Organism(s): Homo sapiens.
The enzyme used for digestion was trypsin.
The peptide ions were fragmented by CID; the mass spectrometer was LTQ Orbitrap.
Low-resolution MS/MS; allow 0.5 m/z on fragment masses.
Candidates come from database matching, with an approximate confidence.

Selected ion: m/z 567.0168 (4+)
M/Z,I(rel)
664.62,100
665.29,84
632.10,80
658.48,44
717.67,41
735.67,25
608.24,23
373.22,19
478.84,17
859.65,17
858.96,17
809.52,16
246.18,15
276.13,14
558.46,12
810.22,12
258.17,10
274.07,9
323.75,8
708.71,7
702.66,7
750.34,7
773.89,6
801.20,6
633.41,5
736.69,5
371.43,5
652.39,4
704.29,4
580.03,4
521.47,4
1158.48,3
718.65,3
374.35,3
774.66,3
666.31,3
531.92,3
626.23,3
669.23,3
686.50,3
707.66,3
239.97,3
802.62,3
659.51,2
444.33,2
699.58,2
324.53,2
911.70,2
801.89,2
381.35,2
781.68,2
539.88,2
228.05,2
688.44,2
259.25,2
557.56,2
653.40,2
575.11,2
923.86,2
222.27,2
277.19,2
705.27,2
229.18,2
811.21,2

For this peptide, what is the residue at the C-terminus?
K, that is, lysine.

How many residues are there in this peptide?
20 residues long.

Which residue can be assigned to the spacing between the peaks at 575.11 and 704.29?
The spacing of 129.18 matches glutamate (E), whose residue mass is 129.04.

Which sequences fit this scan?
1) C[Carbamidomethyl]LVAMEKPASTNSDDVRDEK [0.99]

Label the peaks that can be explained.
632.10 = y17³⁺, 717.67 = y13²⁺, 608.24 = y16³⁺, 373.22 = b3, 478.84 = y13³⁺, 859.65 = b16²⁺, 246.18 = a2, 276.13 = y2, 558.46 = y15-H2O³⁺, 810.22 = b15²⁺, 258.17 = y2-H2O, 274.07 = b2, 323.75 = y5²⁺, 633.41 = y11²⁺, 704.29 = b6, 374.35 = b3 M+1, 444.33 = b4, 575.11 = b5, 705.27 = b6 M+1